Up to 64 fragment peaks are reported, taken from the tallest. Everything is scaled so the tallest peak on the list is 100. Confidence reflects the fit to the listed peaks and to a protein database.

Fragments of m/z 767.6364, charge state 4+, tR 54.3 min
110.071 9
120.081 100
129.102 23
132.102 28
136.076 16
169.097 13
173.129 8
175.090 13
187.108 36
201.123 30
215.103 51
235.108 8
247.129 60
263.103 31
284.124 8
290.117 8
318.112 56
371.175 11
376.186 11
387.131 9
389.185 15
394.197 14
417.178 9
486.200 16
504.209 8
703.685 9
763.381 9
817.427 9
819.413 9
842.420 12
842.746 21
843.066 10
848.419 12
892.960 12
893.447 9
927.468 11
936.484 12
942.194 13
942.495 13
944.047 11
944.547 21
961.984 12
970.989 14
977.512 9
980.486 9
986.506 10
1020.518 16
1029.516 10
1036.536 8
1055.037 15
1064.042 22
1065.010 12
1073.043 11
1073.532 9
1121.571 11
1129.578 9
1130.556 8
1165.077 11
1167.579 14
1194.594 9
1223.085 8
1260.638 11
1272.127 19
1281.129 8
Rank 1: VDCVSVGDLLGHAVQRIHDGESVSSLFDI
Conf.: highly likely, 90%
Modifications: none; Chemical formula: C132H211N37O45S; Calculated mass: 3066.5080 Da; Share of listed intensity explained: 51%; Bonds covered: 9 of 28; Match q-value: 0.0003; Protein: Ribose-phosphate pyrophosphokinase (prs, B2UL20); Species: Akkermansia muciniphila; Observed mass: 3066.516 Da; Order taken from the database: V1-D2, V6-S22, V23-S25
Interpreted peaks: 132.10 (y1); 247.13 (y2); 394.20 (y3); 215.10 (b2); 318.11 (b3); 417.18 (b4); 504.21 (b5); 763.38 (b22+++); 1281.13 (b25++); 376.19 (y3-H2O); 486.20 (b5-H2O); 1272.13 (b25-H2O++); 187.11 (a2); 290.12 (a3); 389.19 (a4); 173.13 (int. SL-CO); 201.12 (int. SL); 235.11 (int. FD-CO); 263.10 (int. FD); 110.07 (imm. H); 120.08 (imm. F)

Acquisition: Sample organism: Akkermansia muciniphila ATCC BAA-835. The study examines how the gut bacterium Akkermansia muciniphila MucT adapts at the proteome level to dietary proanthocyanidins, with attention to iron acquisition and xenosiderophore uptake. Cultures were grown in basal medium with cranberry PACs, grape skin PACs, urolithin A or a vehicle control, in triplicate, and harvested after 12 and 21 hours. Proteins were digested with trypsin. Spectra were recorded on Orbitrap Exploris 480 using HCD fragmentation.